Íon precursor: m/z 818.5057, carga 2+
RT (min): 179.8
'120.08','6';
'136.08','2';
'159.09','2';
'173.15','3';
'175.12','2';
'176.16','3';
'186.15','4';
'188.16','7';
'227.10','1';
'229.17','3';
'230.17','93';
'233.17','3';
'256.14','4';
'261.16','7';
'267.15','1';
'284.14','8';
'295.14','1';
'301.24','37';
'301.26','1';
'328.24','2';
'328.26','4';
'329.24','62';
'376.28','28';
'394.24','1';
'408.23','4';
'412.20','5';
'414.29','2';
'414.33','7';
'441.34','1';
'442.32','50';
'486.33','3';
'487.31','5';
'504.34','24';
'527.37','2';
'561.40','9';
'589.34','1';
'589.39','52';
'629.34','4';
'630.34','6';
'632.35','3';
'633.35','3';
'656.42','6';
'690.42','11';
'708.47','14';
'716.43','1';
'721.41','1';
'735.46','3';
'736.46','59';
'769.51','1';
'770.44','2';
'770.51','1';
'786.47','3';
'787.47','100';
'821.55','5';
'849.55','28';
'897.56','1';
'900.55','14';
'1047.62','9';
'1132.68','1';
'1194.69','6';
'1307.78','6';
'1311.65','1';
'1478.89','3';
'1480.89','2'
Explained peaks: y4 (787.47), intact tag (230.17), b1 (329.24), b4 (736.46), b3 (589.39), b2 (442.32), a1 (301.24), y1 (376.28), b5 (849.55), y2 (504.34), a4 (708.47), y5 (900.55), y3 (690.42), a3 (561.40), y6 (1047.62), internal PW (284.14), a2 (414.33), internal IF (261.16), y7 (1194.69), y8 (1307.78), imm. F (120.08), y2-NH3 (487.31), internal PWQ (412.20), a5 (821.55), internal PW-CO (256.14), internal IFF (408.23), internal IF-CO (233.17), y2-H2O (486.33), imm. W (159.09), y4-NH3 (770.44), internal FF (295.14), y4 2+ (394.24), b7 (1132.68), internal FF-CO (267.15)
Call: [TMT6plex]-VIFFLPWQK[TMT6plex]
Posterior probability: 99%
Molecular formula: C78[13C]8H128N14[15N]2O15
Calculated monoisotopic mass: 1634.9954 Da
Error: +0.9 ppm
Intensity explained: 89%
Bonds covered: 8 of 8
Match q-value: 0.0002
From protein: Glycerol-3-phosphate dehydrogenase, mitochondrial (GPD2, P43304)
Residues: 340-348
Protein's organism: Homo sapiens
Residues the ladder does not order: none

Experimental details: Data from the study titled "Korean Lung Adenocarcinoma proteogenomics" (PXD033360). The sample was taken from Homo sapiens. Recorded for this sample: material: lung tissue; clinical group: never-smoker lung adenocarcinoma without EGFR or ALK alteration; extract: tryptic peptides, high-pH reversed-phase fraction, global proteome; fraction: 21. Protease: trypsin. Data were collected with HCD fragmentation on Q Exactive.